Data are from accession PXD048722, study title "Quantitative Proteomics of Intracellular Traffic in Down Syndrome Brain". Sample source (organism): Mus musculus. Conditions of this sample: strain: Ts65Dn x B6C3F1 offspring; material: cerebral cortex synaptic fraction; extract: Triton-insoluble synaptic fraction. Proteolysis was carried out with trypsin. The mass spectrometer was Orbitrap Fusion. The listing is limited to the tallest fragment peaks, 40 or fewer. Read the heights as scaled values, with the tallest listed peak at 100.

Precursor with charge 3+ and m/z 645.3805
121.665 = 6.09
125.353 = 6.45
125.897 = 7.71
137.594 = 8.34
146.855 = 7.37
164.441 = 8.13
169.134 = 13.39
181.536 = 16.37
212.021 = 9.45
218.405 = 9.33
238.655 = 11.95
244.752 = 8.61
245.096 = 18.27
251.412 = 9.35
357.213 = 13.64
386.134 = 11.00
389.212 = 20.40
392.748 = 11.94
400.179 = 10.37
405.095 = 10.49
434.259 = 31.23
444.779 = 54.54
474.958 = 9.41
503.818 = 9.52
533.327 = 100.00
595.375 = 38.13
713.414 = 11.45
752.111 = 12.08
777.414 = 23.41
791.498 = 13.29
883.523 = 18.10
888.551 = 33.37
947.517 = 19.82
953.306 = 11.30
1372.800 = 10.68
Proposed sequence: (tmtpro)-EVPM(ox)VAVPPVGSK(tmtpro)
Assignment confidence: confident, 99%
PTMs: a TMTpro tag on the N-terminus, oxidation on M4 and a TMTpro tag on K13; Molecular formula: C75[13C]14H150N16[15N]4O24S; Mass error: -0.4 ppm; Explained intensity: 59%; Taxon: Mus musculus; Neutral mass: 1933.120 Da; Order not shown by the fragments: P3-M4, V5-A6, P9-V10, G11-K13
Explained peaks: 245.096 internal PM(ox); 434.259 b1+; 444.779 y6++; 533.327 b2+; 595.375 y3+; 713.414 b4-CH4SO+; 777.414 b4+; 791.498 y5+; 883.523 b6-CH4SO+; 888.551 y6+; 947.517 b6+